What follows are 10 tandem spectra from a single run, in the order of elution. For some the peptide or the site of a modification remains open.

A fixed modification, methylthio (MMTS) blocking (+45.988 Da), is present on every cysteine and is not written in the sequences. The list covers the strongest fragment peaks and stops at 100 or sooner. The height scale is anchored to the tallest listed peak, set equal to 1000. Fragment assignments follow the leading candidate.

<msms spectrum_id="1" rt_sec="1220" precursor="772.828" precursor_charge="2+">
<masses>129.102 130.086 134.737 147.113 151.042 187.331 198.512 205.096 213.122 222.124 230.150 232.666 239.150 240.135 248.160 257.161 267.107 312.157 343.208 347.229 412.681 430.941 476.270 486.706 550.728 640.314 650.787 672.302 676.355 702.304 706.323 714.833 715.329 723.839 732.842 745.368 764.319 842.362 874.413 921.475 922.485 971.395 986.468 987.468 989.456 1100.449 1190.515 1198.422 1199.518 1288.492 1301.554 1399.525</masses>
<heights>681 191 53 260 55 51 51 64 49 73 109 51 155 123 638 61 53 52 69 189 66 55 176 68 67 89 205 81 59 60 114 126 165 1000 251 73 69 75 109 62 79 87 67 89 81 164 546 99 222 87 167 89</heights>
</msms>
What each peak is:
- y1-H2O, 129.102
- y1-NH3, 130.086
- y1, 147.113
- y2-H2O, 230.150
- b2-H2O, 239.150
- b2-NH3, 240.135
- y2, 248.160
- b2, 257.161
- y3, 347.229
- y4, 476.270
- b11-H3PO4 2+, 550.728
- b13-H3PO4 2+, 650.787
- y6, 676.355
- b7, 702.304
- precursor-H3PO4 2+, 723.839
- y7-H3PO4, 745.368
- precursor-NH3 2+, 764.319
- b9-H3PO4, 842.362
- y8-H3PO4, 874.413
- b11-H3PO4, 1100.449
- y12-H3PO4, 1190.515
- b11, 1198.422
- b12-H3PO4, 1199.518
- y12, 1288.492
- y13-NH3, 1399.525
Best candidate: KQGSGDES[Phospho]AEEVTK (confident, 98%)
Molecular formula: C58H98N17O30P

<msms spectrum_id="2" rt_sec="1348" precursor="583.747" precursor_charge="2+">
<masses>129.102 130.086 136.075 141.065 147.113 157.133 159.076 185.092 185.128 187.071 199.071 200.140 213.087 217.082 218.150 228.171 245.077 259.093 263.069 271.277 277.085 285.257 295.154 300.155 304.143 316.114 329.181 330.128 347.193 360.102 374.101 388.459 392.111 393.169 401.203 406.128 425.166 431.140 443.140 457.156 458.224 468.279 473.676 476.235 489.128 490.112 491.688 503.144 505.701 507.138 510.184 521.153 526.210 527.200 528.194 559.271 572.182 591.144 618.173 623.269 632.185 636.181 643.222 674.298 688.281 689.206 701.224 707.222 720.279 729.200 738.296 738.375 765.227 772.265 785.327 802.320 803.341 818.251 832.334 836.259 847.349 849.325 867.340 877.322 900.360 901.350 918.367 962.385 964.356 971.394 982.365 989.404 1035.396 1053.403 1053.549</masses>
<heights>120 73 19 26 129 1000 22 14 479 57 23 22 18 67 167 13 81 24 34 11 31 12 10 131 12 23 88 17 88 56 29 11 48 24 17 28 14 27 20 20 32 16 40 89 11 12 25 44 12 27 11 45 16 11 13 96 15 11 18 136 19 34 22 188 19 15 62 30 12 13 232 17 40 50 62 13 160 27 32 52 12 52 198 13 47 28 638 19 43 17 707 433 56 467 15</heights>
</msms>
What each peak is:
- y1-H2O, 129.102
- y1-NH3, 130.086
- y1, 147.113
- a2, 157.133
- internal AD-CO, 159.076
- b2, 185.128
- internal AD, 187.071
- y2-H2O, 200.140
- internal DE-CO, 217.082
- y2, 218.150
- internal DE, 245.077
- internal EE, 259.093
- internal DM[Oxidation], 263.069
- internal M[Oxidation]E, 277.085
- b3, 300.155
- internal ADE, 316.114
- y3-H2O, 329.181
- internal EEA, 330.128
- y3, 347.193
- internal DED, 360.102
- internal EDM[Oxidation]-H2O, 374.101
- internal EDM[Oxidation], 392.111
- internal M[Oxidation]EE, 406.128
- y7-H2O 2+, 425.166
- internal ADED, 431.140
- y4-H2O, 458.224
- y4, 476.235
- y8 2+, 491.688
- internal DEDM[Oxidation], 507.138
- internal EDM[Oxidation]E, 521.153
- b5-H2O, 526.210
- y9 2+, 527.200
- y5-CH4SO, 559.271
- y5, 623.269
- y6-CH4SO, 674.298
- y6-H2O, 720.279
- y6, 738.296
- y7-CH4SO, 803.341
- y7-H2O, 849.325
- y7, 867.340
- y8-CH4SO, 918.367
- y8-H2O, 964.356
- y8, 982.365
- y9-CH4SO, 989.404
- y9-H2O, 1035.396
- y9, 1053.403
Best candidate: LADEDM[Oxidation]EEAK (confident, 99%)
Molecular formula: C46H75N11O22S

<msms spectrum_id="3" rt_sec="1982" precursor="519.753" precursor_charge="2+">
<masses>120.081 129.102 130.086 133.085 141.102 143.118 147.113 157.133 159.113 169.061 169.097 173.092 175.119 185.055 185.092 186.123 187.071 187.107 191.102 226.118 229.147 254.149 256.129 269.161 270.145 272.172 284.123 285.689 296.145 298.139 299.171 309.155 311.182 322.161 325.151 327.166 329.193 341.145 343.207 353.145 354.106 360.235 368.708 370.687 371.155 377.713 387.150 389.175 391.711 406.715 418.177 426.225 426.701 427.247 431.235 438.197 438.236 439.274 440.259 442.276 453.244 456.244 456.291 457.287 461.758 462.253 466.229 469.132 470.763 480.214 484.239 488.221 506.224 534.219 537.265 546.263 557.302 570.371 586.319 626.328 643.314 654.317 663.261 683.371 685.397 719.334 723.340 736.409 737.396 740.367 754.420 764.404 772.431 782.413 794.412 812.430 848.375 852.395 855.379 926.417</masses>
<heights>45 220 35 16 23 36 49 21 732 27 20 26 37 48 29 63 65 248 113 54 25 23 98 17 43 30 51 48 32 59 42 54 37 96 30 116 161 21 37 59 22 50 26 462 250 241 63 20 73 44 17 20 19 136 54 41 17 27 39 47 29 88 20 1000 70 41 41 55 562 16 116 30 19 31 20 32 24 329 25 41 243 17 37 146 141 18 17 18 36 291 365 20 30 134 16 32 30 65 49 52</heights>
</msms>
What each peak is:
- y1-H2O, 129.102
- y1-NH3, 130.086
- y1, 147.113
- a2, 159.113
- b2-H2O, 169.097
- b2, 187.107
- y4 2+, 229.147
- b3-H3PO4, 256.129
- y5 2+, 285.689
- internal PGR, 311.182
- b3, 354.106
- y3, 360.235
- b4-H3PO4, 371.155
- y7-H3PO4 2+, 377.713
- y7 2+, 426.701
- y8-H3PO4 2+, 427.247
- y4-H2O, 439.274
- y4-NH3, 440.259
- y4, 457.287
- b4, 469.132
- precursor-H3PO4 2+, 470.763
- b5-H3PO4, 484.239
- y5, 570.371
- y6, 685.397
- y7-H3PO4, 754.420
- b8-H3PO4, 794.412
- y7, 852.395
Best candidate: SVS[Phospho]DLPGRK (confident, 99%)
Molecular formula: C40H72N13O17P

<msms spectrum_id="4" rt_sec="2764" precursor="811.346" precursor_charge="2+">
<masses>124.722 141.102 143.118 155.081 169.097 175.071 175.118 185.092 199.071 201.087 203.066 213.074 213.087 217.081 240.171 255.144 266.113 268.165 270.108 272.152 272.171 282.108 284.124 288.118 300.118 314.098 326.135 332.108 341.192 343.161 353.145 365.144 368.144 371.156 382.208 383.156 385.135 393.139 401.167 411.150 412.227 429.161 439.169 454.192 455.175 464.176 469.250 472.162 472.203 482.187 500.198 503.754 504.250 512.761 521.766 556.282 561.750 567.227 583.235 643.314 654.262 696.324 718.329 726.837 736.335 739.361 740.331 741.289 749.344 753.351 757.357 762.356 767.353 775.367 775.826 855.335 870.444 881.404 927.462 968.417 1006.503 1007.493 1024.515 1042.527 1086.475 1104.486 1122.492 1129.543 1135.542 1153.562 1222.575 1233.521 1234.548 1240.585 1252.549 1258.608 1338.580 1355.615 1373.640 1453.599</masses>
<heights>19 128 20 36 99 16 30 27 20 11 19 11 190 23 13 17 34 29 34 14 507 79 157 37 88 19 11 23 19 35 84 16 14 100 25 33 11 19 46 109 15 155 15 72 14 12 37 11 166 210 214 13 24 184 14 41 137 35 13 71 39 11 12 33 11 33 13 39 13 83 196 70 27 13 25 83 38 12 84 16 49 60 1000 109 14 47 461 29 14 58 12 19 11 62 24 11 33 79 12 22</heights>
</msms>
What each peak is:
- a2, 141.102
- internal PG, 155.081
- b2, 169.097
- internal SS, 175.071
- y1, 175.118
- internal PD-CO, 185.092
- internal SE-H2O, 199.071
- internal DS, 203.066
- internal PD, 213.087
- internal SE, 217.081
- y2-NH3, 255.144
- b3-H2O, 266.113
- internal PGI, 268.165
- y2, 272.171
- internal PDS-H2O, 282.108
- b3, 284.124
- internal PDS, 300.118
- internal DSE-H2O, 314.098
- internal DSE, 332.108
- y3-H3PO4, 341.192
- a4, 343.161
- b4-H2O, 353.145
- b4, 371.156
- internal PGIN, 382.208
- y4-H3PO4, 412.227
- internal PDSE, 429.161
- y3, 439.169
- y5-H3PO4, 469.250
- a5, 472.203
- b5-H2O, 482.187
- b5, 500.198
- y11-H3PO4 2+, 512.761
- y6-H3PO4, 556.282
- y11 2+, 561.750
- y5, 567.227
- internal PDSEPG, 583.235
- y7-H3PO4, 643.314
- y15-H3PO4 2+, 726.837
- a8, 739.361
- y7, 741.289
- b8-H2O, 749.344
- y8-H3PO4, 757.357
- precursor-H3PO4 2+, 762.356
- b8, 767.353
- y15 2+, 775.826
- y8, 855.335
- y9-H3PO4, 870.444
- b9, 881.404
- y10-H3PO4, 927.462
- y11-H3PO4, 1024.515
- y11-H2O, 1104.486
- y11, 1122.492
- y12-H3PO4, 1153.562
- y12-H2O, 1233.521
- y13-H3PO4, 1240.585
- b14-H3PO4, 1252.549
- y14-H3PO4, 1355.615
- y14, 1453.599
Best candidate: APDSEPGINSSGAS[Phospho]PR (confident, 99%)
Molecular formula: C62H101N20O29P

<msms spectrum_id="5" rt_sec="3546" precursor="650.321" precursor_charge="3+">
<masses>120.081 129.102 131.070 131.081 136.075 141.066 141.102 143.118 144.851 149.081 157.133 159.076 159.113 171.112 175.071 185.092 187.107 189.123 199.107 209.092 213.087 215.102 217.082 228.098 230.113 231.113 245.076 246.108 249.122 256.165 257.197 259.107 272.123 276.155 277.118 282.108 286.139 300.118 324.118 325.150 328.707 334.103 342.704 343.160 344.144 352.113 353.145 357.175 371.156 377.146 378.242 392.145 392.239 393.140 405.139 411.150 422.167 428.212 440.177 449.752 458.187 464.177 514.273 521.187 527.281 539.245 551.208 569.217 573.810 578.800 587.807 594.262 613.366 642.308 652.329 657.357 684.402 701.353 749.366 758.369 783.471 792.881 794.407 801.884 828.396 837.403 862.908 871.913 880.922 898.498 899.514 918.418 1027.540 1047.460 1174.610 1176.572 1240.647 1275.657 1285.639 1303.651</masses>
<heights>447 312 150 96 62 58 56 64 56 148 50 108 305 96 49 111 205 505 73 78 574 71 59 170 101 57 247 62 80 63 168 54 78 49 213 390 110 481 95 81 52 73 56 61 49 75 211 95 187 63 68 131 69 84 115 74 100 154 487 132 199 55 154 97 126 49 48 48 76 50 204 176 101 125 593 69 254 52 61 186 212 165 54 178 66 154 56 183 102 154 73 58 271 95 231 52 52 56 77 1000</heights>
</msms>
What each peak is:
- F immonium, 120.081
- b2 2+, 129.102
- internal SA-CO, 131.081
- internal SA-H2O, 141.066
- internal SA, 159.076
- internal SV-CO, 159.113
- y2-H2O, 171.112
- internal PD-CO, 185.092
- internal SV, 187.107
- y2, 189.123
- internal PT, 199.107
- internal PD, 213.087
- internal VD, 215.102
- internal DE-CO, 217.082
- internal SAS-H2O, 228.098
- internal SAA, 230.113
- internal DE, 245.076
- internal SAS, 246.108
- internal EF-CO, 249.122
- b2, 257.197
- internal EF-H2O, 259.107
- y3, 276.155
- internal EF, 277.118
- internal PDS-H2O, 282.108
- internal PTS, 286.139
- internal PDS, 300.118
- b7 2+, 342.704
- internal VDE, 344.144
- internal PTSA, 357.175
- internal PDSA, 371.156
- internal DEF, 392.145
- b8 2+, 392.239
- internal PTSAA, 428.212
- b9 2+, 449.752
- internal PDSAS, 458.187
- b10 2+, 514.273
- internal DEFE, 521.187
- internal PTSAAV, 527.281
- b11-H2O 2+, 578.800
- b11 2+, 587.807
- b6, 613.366
- b12 2+, 652.329
- b7, 684.402
- b14-H2O 2+, 749.366
- b14 2+, 758.369
- b8, 783.471
- b15-H2O 2+, 792.881
- b15 2+, 801.884
- b16-H2O 2+, 828.396
- b16 2+, 837.403
- b17-H2O 2+, 871.913
- b17 2+, 880.922
- b9, 898.498
- b10, 1027.540
- b11, 1174.610
- a12, 1275.657
- b12-H2O, 1285.639
- b12, 1303.651
Best candidate: KKPTSAAVDEFEPDSASVA (confident, 99%)
Molecular formula: C84H133N21O32

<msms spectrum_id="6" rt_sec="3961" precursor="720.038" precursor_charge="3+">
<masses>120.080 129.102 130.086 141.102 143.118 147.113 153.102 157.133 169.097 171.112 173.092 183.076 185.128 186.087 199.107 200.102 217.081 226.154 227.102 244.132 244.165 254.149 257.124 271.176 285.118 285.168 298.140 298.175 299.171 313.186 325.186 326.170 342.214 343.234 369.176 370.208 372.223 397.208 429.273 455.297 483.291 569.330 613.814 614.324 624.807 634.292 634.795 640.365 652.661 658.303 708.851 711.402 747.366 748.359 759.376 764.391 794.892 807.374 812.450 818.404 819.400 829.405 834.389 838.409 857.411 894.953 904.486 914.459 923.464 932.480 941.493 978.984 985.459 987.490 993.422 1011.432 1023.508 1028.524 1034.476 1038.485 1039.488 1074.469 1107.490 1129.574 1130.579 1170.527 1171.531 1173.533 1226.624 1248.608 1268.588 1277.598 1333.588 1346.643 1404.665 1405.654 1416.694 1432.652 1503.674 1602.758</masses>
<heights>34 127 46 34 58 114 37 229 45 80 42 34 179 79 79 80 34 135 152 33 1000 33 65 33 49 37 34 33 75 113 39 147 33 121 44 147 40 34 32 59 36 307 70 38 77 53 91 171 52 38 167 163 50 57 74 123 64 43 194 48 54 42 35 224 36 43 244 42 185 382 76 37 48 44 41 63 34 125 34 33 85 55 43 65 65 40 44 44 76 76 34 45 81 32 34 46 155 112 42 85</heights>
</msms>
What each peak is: none made
Best candidate: no reliable match

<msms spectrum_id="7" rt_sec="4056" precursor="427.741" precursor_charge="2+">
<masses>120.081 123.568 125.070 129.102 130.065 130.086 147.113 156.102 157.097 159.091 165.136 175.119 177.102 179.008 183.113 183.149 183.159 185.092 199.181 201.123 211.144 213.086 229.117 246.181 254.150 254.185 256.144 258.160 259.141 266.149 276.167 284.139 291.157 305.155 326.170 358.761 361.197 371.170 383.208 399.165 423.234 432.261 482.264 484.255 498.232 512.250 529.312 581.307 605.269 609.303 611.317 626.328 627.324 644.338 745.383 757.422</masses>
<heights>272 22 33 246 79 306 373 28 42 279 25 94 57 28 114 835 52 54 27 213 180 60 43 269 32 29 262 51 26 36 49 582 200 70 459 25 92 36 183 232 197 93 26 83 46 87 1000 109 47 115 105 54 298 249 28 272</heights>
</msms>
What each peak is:
- y1-H2O, 129.102
- y1-NH3, 130.086
- y1, 147.113
- W immonium, 159.091
- a2, 183.149
- internal DP-CO, 185.092
- internal LD-CO, 201.123
- b2, 211.144
- internal DP, 213.086
- internal LD, 229.117
- y2, 246.181
- internal PW-CO, 256.144
- internal PW, 284.139
- b3, 326.170
- internal PWV, 383.208
- internal DPW, 399.165
- y3, 432.261
- internal DPWV, 498.232
- internal LDPW, 512.250
- y4, 529.312
- a5, 581.307
- b5, 609.303
- y5-H2O, 626.328
- y5, 644.338
- y6, 757.422
Best candidate: PLDPWVK (confident, 99%)
Molecular formula: C42H63N9O10

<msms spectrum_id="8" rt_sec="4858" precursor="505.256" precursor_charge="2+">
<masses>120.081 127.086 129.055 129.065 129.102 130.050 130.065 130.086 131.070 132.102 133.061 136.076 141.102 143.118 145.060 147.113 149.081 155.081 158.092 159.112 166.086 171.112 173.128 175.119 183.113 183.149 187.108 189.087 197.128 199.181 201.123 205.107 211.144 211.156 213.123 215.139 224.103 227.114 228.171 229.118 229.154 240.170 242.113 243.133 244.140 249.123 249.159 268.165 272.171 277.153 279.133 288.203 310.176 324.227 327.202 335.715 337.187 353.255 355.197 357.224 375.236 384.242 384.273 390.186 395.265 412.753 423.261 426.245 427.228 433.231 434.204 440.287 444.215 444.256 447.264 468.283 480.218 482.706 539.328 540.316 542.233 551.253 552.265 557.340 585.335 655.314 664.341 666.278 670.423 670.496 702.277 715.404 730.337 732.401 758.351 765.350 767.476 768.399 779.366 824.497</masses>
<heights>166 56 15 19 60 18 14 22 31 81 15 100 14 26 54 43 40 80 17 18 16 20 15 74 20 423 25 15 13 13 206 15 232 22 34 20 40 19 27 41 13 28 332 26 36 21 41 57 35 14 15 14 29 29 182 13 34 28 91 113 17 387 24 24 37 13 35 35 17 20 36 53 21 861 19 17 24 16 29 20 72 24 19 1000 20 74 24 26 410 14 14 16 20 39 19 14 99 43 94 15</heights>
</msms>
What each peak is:
- internal GP-CO, 127.086
- b2, 145.060
- internal GP, 155.081
- y1-NH3, 158.092
- internal LS-CO, 173.128
- y1, 175.119
- internal LS-H2O, 183.113
- internal PL-CO, 183.149
- internal LS, 201.123
- internal PL, 211.144
- b3-H2O, 224.103
- b3, 242.113
- y2-H3PO4, 244.140
- internal GPL, 268.165
- internal PLL, 324.227
- a4, 327.202
- y6-H3PO4 2+, 335.715
- b4-H2O, 337.187
- b4, 355.197
- y3-H3PO4, 357.224
- y7-H3PO4 2+, 384.242
- y8-H3PO4 2+, 412.753
- y7 2+, 433.231
- a5, 440.287
- y4-H3PO4, 444.256
- b5, 468.283
- y4, 542.233
- y5-H3PO4, 557.340
- y5, 655.314
- y6-H3PO4, 670.423
- y7-H3PO4, 767.476
- y6, 768.399
- y8-H3PO4, 824.497
Best candidate: SGPLLSLS[Phospho]R (likely, 75%) or SGPLLS[Phospho]LSR (unlikely, 25%)
Same sequence; the site is what is uncertain.

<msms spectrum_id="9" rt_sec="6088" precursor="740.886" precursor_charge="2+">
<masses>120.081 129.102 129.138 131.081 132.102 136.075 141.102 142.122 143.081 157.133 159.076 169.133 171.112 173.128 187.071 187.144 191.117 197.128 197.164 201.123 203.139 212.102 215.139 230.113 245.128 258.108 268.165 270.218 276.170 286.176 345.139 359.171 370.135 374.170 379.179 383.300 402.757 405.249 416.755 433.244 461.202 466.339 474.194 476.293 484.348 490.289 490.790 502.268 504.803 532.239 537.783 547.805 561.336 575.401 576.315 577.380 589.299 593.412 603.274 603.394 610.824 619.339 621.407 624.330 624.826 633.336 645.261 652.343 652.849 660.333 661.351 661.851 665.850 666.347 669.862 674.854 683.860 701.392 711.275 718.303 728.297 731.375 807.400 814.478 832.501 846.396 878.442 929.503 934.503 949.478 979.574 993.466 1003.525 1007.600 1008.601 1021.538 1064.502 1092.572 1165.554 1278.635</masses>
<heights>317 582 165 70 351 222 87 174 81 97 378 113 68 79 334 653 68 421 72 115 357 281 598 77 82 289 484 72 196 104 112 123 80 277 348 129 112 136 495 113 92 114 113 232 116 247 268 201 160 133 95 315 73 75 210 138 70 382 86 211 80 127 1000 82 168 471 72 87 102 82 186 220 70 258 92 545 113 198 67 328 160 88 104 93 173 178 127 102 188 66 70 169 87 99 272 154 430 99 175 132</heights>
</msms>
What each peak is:
- F immonium, 120.081
- y1, 132.102
- a2, 187.144
- b2-H2O, 197.128
- y2, 203.139
- internal SAA-H2O, 212.102
- b2, 215.139
- internal SAA, 230.113
- internal AAD, 258.108
- b3-H2O, 268.165
- b3, 286.176
- internal SAAD, 345.139
- internal PFE, 374.170
- a4, 405.249
- b4, 433.244
- internal PFES, 461.202
- b9-H2O 2+, 502.268
- internal PFESA, 532.239
- b10-H2O 2+, 537.783
- b5, 561.336
- y11-H2O 2+, 589.299
- internal PFESAA, 603.274
- b8, 934.503
- b9-H2O, 1003.525
- b9, 1021.538
- b10, 1092.572
- b12, 1278.635
Best candidate: LTAFKPFESAADAL (confident, 99%)
Molecular formula: C69H105N15O21

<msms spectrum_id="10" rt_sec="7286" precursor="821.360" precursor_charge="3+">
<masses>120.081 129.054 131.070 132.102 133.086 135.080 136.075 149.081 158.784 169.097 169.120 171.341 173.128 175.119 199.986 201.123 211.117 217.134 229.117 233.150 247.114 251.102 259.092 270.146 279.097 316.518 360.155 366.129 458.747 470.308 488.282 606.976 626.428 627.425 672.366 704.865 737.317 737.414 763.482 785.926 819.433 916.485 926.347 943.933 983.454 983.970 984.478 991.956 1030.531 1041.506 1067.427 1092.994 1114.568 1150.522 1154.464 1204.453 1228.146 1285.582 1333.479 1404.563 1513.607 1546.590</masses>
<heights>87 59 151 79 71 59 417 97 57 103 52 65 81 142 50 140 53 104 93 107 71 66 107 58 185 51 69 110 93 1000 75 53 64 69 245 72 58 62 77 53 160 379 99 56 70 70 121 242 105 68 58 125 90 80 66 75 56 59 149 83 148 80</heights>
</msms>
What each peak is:
- F immonium, 120.081
- Y immonium, 136.075
- y1, 175.119
- internal VE-CO, 201.123
- internal VE, 229.117
- a2, 251.102
- b2, 279.097
- internal PFD, 360.155
- b3, 366.129
- y8 2+, 458.747
- y4, 470.308
- y6, 672.366
- y7, 819.433
- y8, 916.485
- y17 2+, 991.956
- y9, 1030.531
- b9, 1067.427
- b11, 1333.479
- b13, 1546.590
Best candidate: YDSNPFDVEDEVNPFSDPVVR plus a sodium ion in place of a proton (+21.982 Da), site not determined (probable, 90%)

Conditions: Source species: Marchantia polymorpha. The digest was prepared with trypsin. Instrument: Orbitrap Exploris 480, HCD.